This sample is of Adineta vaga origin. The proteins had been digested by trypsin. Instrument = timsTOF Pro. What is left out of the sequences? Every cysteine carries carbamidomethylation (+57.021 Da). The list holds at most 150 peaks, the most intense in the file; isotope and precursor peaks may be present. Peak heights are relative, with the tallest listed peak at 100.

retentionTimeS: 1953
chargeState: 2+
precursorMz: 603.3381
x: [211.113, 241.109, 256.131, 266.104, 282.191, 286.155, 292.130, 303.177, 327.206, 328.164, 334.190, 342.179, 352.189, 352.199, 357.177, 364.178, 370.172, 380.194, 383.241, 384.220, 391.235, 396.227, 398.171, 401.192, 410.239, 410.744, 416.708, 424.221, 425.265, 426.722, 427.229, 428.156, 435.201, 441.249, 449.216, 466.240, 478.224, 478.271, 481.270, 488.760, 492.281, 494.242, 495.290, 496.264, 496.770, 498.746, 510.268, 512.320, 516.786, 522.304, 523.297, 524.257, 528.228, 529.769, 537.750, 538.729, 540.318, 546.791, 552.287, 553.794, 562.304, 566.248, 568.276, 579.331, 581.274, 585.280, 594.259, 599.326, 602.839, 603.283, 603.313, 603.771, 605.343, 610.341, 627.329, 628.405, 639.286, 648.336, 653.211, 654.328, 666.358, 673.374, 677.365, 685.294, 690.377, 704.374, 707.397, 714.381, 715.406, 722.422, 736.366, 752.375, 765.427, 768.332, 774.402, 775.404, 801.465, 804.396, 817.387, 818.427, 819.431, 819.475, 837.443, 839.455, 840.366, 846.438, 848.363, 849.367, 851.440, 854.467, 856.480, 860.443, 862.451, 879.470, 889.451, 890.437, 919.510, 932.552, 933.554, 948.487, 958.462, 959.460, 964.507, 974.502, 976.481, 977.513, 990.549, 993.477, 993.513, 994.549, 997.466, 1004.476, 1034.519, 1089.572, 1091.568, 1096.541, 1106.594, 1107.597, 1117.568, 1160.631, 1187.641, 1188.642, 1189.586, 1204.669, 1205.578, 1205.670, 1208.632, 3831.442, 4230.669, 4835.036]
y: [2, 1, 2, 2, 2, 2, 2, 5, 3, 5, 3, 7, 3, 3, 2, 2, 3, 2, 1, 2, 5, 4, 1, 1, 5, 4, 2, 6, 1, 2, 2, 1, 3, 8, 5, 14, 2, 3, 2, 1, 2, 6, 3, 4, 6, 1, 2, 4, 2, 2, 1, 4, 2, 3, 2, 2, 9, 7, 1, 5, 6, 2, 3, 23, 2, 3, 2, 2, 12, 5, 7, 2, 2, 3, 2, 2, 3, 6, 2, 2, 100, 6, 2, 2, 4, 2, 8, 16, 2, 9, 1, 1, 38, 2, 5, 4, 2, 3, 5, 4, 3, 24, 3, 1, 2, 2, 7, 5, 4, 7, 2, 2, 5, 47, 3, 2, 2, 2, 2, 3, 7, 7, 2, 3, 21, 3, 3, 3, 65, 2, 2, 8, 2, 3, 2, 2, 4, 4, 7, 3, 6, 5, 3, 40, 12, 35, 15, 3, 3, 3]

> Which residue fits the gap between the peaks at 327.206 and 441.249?
Measured gap 114.043 versus residue mass 114.043: a match to asparagine (N).

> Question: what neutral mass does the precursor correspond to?
1204.662 Da, found by subtracting 1.00728 from the m/z and multiplying the difference by 2.

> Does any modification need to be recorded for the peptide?
No reportable modification.

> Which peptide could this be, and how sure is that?
VINNVSIYQR
Confidence: 99%

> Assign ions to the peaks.
286.155 -> y2-NH3, 292.130 -> int. YQ, 303.177 -> y2, 327.206 -> b3, 328.164 -> int. NNV, 342.179 -> int. INN, 424.221 -> b4-NH3, 441.249 -> b4, 449.216 -> y3-NH3, 466.240 -> y3, 512.320 -> a5, 522.304 -> b5-H2O, 523.297 -> b5-NH3, 540.318 -> b5, 553.794 -> y9++, 562.304 -> y4-NH3, 579.331 -> y4, 648.336 -> y5-H2O, 666.358 -> y5, 722.422 -> b7-H2O, 765.427 -> y6, 862.451 -> y7-NH3, 879.470 -> y7, 976.481 -> y8-NH3, 993.513 -> y8, 1089.572 -> y9-NH3, 1106.594 -> y9, 1107.597 -> y9 isotope, 1205.670 -> precursor

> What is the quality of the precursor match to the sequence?
Calculated m/z 603.3355 implies an error of +4.3 ppm.